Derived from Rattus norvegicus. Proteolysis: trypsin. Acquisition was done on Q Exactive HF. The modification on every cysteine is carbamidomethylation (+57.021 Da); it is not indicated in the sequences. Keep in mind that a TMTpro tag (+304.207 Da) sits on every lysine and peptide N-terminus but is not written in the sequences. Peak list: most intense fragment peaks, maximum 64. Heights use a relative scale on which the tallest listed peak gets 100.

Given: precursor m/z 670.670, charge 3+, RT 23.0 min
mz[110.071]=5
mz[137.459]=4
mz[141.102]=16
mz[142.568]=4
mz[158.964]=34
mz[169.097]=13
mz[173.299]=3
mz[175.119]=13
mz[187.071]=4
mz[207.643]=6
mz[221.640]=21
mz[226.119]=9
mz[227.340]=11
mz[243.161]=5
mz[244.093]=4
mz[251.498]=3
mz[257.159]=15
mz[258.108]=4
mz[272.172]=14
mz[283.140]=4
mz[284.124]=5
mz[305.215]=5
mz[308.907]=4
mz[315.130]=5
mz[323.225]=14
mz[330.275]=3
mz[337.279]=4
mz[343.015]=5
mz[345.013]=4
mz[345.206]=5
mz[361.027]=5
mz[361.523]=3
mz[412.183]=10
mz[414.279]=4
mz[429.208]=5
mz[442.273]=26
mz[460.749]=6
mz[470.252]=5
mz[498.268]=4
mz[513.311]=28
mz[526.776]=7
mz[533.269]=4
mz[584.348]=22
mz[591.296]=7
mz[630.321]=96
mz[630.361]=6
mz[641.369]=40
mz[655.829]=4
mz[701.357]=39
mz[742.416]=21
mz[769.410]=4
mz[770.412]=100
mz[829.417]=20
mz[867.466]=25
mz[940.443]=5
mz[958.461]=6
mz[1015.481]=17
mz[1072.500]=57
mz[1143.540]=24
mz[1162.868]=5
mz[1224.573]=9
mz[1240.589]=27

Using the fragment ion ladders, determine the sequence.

Neutral mass 2008.988 Da (precursor m/z 670.670, 3+).

Starting from water plus a proton (19.018), the y series reads from the C-terminus:
y1 175.119: +156.101 = R
y(n) 533.269: +358.150 = a gap (residues unknown)
y(n) 630.321: +97.052 = P
y(n) 701.357: +71.036 = A
y(n) 829.417: +128.060 = Q
y(n) 958.461: +129.044 = E
y(n) 1015.481: +57.020 = G
y(n) 1072.500: +57.019 = G
y(n) 1143.540: +71.040 = A
y(n) 1240.589: +97.049 = P
The gap from the last y ion to the whole peptide (MH+) is 769.41, which corresponds to a gap (residues unknown)

b series, read from the N-terminus, starting from a proton (1.007):
b1 442.273: +441.266 = H with the terminal +304.21
b2 513.311: +71.038 = A
b3 584.348: +71.037 = A
b4 641.369: +57.021 = G
b5 770.412: +129.043 = E
b6 867.466: +97.054 = P

So far the sequence reads HAAGEPAGGEQAP[gap 358.150]R, with masses in place of the unread parts.

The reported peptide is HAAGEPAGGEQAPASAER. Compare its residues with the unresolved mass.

358.150 Da is ASAE, whose residues add up to 358.149.
Its calculated mass is 2008.989 Da, and the precursor gives 2008.988.

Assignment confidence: almost certain, 99%
What each peak is: 770.41 -> b5+, 630.32 -> y6+, 1072.50 -> y11+, 641.37 -> b4+, 701.36 -> y7+, 513.31 -> b2+, 1240.59 -> y13+, 442.27 -> b1+, 867.47 -> b6+, 1143.54 -> y12+, 584.35 -> b3+, 742.42 -> a5+, 221.64 -> b1++, 829.42 -> y8+, 1015.48 -> y10+, 141.10 -> PA-CO internal, 257.16 -> b2++, 175.12 -> y1+, 169.10 -> PA internal, 412.18 -> PAGGE internal, 226.12 -> PAG internal, 591.30 -> b10++, 526.78 -> b9++, 958.46 -> y9+, 460.75 -> b7-H2O++, 110.07 -> Imm-H, 305.22 -> intact tag, 940.44 -> y9-H2O+, 315.13 -> GEQ internal, 284.12 -> GEP internal, 187.07 -> GE internal, 258.11 -> EQ internal, 244.09 -> GGE internal, 283.14 -> PAGG internal, 414.28 -> a1+, 498.27 -> b8++, 533.27 -> y5+